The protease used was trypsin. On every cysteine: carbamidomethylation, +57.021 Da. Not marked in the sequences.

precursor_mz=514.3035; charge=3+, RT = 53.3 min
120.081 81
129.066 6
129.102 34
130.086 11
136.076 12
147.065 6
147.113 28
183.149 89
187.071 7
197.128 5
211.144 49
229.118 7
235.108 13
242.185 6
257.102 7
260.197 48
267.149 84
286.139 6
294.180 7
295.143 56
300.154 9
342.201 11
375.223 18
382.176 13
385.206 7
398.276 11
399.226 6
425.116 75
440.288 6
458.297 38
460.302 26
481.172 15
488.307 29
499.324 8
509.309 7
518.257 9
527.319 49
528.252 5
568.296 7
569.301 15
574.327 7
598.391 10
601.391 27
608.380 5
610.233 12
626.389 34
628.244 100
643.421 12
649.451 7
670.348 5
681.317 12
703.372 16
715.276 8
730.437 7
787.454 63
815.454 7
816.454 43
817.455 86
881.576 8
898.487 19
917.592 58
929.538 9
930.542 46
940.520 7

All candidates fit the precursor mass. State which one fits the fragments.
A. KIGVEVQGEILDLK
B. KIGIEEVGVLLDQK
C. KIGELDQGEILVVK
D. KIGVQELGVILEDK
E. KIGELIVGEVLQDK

A, that is, KIGVEVQGEILDLK. The matched b and y ions number 11 for A, 2 for B, 2 for C, 3 for D and 2 for E.

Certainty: very high
Labelled peaks: 129.102 y1-18, 130.086 y1-17, 147.113 y1, 242.185 b2, 260.197 y2, 286.139 int(GVE), 300.154 int(GEI), 342.201 int(ILD), 375.223 y3, 385.206 int(GVEV), 398.276 b4, 399.226 int(IGVE), 488.307 y4, 499.324 a5, 509.309 b5-18, 527.319 b5, 598.391 a6, 601.391 y5, 608.380 b6-18, 626.389 b6, 730.437 y6, 787.454 y7, 898.487 y8-17